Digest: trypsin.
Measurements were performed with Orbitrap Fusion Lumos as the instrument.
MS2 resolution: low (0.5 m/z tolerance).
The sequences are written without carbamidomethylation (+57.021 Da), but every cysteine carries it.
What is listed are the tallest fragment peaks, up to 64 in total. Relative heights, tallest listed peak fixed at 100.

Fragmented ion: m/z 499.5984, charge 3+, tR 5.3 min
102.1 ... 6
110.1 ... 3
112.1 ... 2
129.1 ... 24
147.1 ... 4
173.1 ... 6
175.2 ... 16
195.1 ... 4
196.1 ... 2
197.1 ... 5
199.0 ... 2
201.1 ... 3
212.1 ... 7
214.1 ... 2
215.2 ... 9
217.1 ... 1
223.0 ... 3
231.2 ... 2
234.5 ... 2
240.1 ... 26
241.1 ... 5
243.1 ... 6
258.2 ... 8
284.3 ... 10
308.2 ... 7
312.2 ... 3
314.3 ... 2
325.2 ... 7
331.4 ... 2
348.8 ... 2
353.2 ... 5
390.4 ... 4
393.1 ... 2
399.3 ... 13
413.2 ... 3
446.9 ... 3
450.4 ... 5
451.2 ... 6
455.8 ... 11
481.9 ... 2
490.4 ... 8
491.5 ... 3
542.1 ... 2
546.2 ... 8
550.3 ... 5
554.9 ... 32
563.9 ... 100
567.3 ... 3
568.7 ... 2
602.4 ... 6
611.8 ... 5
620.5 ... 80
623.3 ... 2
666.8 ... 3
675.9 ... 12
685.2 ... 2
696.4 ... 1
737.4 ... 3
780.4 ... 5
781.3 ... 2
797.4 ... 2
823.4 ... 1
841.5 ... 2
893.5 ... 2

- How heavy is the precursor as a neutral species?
  The m/z less the proton mass (1.00728), all multiplied by 3, is 1495.773 Da.

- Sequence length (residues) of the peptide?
  12 residues.

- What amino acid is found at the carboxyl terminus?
  That is arginine (R).

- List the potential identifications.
  EQIESLTEVHRR (prob. 99%)

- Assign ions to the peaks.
  102.1,a(1)
110.1,immonium H
175.2,y(1)
240.1,b(2)-H2O
258.2,b(2)
284.3,y(4) 2+
353.2,b(3)-H2O
399.3,y(6) 2+
455.8,y(7) 2+
550.3,y(4)-NH3
554.9,y(9)-H2O 2+
563.9,y(9) 2+
567.3,y(4)
620.5,y(10) 2+
797.4,y(6)

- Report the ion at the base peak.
  m/z 563.9 is assigned as y(9) 2+, that is, the last 9 residues (ESLTEVHRR), charge 2+.